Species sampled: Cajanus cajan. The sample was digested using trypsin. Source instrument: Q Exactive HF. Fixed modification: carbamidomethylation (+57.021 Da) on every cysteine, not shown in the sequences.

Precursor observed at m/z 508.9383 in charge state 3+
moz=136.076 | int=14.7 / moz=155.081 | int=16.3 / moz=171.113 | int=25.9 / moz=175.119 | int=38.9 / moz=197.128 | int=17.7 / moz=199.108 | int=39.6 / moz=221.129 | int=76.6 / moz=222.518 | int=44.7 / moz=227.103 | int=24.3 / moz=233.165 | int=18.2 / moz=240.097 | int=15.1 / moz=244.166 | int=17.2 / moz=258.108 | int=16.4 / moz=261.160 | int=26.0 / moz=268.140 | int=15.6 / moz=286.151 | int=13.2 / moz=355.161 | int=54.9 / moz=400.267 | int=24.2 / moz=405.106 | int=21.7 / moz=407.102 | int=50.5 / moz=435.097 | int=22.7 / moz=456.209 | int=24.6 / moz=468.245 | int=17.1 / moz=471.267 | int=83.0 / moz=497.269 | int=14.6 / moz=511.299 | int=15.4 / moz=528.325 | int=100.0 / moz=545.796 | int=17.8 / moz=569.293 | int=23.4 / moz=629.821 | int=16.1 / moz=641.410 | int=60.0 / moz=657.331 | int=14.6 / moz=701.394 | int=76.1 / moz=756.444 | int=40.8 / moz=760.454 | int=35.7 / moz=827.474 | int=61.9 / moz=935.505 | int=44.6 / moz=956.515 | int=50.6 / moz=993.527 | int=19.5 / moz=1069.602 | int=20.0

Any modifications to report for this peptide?
Nope.

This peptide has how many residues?
Number of residues: 13.

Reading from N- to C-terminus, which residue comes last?
K, lysine.

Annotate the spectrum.
244.17 is y2; 400.27 is y3; 528.33 is y4; 641.41 is y5; 756.44 is y6; 827.47 is y7; 956.52 is y8; 1069.60 is y9; 199.11 is b2; 456.21 is b4; 569.29 is b5; 511.30 is y4-NH3; 171.11 is a2; 355.16 is internal-PEQ; 468.25 is internal-PEQI

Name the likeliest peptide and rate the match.
TPEQIEADIQRPK 0.99